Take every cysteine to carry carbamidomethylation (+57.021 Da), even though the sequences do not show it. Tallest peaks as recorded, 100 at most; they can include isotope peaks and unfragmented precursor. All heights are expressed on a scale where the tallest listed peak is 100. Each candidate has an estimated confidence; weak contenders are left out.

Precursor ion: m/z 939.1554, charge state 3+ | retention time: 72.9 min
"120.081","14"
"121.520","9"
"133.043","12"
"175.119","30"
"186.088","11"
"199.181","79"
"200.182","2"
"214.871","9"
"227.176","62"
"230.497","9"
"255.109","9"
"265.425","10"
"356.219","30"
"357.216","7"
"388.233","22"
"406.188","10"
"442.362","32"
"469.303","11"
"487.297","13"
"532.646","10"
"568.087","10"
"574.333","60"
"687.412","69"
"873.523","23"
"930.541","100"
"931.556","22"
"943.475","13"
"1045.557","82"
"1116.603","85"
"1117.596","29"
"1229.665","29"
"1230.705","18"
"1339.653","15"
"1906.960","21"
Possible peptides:
#1 IIELNMTNAQGQCLLADGSVLSVVNR (prob. 0.99)
Modifications: only the fixed ones | Monoisotopic mass: 2814.4368 Da | Backbone bonds with an ion: 12 of 25 | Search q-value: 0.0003 | Protein match: Methyl-accepting chemotaxis protein (HMPREF9195_00703, A0AA87TFD2) | Observed mass: 2814.444 Da
Peak labels: {"133.043": "imm. C(cam)", "175.119": "y1", "186.088": "int NA", "199.181": "a2", "200.182": "a2 M+1", "227.176": "b2", "356.219": "b3", "357.216": "int GSVL", "388.233": "y3", "469.303": "b4", "487.297": "y4", "574.333": "y5", "687.412": "y6", "873.523": "y8", "930.541": "y9", "1045.557": "y10", "1116.603": "y11", "1117.596": "y11 M+1"}

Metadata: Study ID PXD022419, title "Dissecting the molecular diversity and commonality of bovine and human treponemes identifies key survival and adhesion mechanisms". Digested with trypsin. Acquisition was done on Q Exactive.